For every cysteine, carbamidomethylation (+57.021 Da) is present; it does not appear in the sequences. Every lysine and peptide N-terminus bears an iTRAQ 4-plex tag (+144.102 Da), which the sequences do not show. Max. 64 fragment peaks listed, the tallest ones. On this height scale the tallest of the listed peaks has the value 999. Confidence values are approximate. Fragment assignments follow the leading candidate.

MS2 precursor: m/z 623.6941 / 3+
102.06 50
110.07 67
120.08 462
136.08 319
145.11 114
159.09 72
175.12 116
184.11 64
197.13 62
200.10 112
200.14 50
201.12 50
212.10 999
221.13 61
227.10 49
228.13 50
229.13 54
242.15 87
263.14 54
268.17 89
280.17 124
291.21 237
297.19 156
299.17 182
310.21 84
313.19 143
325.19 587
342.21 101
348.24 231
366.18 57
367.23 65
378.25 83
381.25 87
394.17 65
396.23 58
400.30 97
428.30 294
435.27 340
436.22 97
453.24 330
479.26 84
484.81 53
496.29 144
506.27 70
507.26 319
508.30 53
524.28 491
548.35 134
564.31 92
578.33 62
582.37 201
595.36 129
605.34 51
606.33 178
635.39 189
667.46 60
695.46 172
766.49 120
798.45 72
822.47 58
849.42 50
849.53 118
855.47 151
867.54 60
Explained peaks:
| m/z | ion |
|---|---|
| 291.21 | y1 |
| 348.24 | y2 |
| 435.27 | y3 |
| 548.35 | y4 |
| 635.39 | y5 |
| 798.45 | y6 |
| 855.47 | y7 |
| 428.30 | b3 |
| 582.37 | b5 |
| 695.46 | b6 |
| 766.49 | b7 |
| 867.54 | b8 |
| 849.53 | b8-18 |
| 400.30 | a3 |
| 667.46 | a6 |
| 242.15 | int(GLA) |
| 268.17 | int(GLP) |
| 325.19 | int(GLPG) |
| 381.25 | int(LPGL) |
| 120.08 | imm F |
| 136.08 | imm Y |
| 145.11 | cleaved tag |
Peptide: LGLPGLATFGYSLSGK - 99%
Elemental formula: C82[13C]6H141N19[15N]2O23; Calculated mass: 1868.0651 Da; Matched intensity: 44%; Observed mass: 1868.060 Da; Stretches of unproven order: L1-L3, P4-G5

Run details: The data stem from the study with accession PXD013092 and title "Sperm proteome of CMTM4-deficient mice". Sample origin: Mus musculus. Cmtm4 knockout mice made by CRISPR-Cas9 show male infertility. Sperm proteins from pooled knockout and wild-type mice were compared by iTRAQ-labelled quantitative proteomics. Experimental condition: material: sperm; itraq mix: Cmtm4 knockout and wild type. The protease here was trypsin. Measurements were performed with Q Exactive as the instrument.